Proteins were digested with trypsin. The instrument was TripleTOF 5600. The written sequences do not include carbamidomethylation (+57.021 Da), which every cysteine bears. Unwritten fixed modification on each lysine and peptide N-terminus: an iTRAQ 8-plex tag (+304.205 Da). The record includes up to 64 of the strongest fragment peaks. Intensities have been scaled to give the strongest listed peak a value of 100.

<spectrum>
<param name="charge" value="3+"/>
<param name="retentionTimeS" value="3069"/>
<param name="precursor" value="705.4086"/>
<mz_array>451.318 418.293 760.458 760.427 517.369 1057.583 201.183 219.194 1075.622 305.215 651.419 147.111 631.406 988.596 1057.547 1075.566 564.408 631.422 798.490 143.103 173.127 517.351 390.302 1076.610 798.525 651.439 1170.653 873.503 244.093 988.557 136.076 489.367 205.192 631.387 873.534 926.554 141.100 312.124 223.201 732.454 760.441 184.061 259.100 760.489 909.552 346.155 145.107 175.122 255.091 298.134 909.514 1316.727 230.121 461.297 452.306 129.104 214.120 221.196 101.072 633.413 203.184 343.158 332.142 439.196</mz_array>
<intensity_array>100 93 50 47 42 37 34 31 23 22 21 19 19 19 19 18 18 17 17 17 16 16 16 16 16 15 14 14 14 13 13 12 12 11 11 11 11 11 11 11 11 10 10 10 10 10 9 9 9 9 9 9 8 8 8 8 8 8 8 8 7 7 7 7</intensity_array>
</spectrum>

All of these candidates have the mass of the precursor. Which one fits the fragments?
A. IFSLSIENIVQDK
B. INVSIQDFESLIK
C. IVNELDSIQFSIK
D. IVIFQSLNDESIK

C = IVNELDSIQFSIK. Matched b and y fragment ions: 2 for A, 4 for B, 12 for C and 5 for D.

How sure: secure
What each peak is:
* 451.32 = y1
* 418.29 = b1
* 760.46 = b4
* 517.37 = b2
* 1057.58 = b7-H2O
* 305.22 = whole tag
* 631.41 = b3
* 564.41 = y2
* 798.49 = y4
* 390.30 = a1
* 651.44 = y3
* 1170.65 = b8-H2O
* 244.09 = int NE
* 988.56 = b6
* 489.37 = a2
* 873.53 = b5
* 926.55 = y5
* 732.45 = a4
* 909.55 = y5-NH3
* 1316.73 = b9
* 214.12 = int VN
* 101.07 = imm Q
* 633.41 = y3-H2O
* 343.16 = int VNE